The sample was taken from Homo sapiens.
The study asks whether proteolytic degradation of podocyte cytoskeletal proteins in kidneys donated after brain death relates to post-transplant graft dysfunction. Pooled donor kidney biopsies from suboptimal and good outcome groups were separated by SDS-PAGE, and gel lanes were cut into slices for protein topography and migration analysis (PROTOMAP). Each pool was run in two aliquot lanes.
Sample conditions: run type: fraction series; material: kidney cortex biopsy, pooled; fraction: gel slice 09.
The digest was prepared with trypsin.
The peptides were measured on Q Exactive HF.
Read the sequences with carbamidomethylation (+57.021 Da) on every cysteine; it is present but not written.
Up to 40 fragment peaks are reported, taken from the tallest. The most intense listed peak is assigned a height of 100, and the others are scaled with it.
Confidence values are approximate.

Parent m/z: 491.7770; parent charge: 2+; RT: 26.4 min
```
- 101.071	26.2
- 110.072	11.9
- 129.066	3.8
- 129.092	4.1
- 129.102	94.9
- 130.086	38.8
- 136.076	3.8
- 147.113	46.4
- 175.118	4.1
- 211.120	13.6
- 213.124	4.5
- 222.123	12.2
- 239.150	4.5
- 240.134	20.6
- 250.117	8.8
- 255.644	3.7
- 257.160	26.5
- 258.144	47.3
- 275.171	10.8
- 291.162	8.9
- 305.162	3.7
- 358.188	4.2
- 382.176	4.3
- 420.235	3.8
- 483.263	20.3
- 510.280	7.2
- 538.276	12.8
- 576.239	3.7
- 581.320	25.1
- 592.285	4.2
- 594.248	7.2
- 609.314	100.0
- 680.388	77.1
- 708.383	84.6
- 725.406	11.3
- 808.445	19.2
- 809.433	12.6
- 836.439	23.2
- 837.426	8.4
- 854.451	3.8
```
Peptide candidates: {"ARFYAVQK": "99%"}
Mods: none | Calculated mass: 981.5396 Da | Precursor error: -0.2 ppm | Bonds covered: 4 of 7 | Protein's organism: Homo sapiens | Neutral mass: 981.539 Da
Labelled peaks:
- b5, 609.31
- y1-H2O, 129.10
- b6, 708.38
- a6, 680.39
- y2-NH3, 258.14
- y1, 147.11
- y1-NH3, 130.09
- y2-H2O, 257.16
- imm Q, 101.07
- a5, 581.32
- b7, 836.44
- p-NH3^2, 483.26
- a7, 808.45
- b2-NH3, 211.12
- b4, 538.28
- y2, 275.17
- a4, 510.28
- internal-FYA, 382.18
- b3-NH3, 358.19
- b5-NH3, 592.29
- imm Y, 136.08
- b5^2, 305.16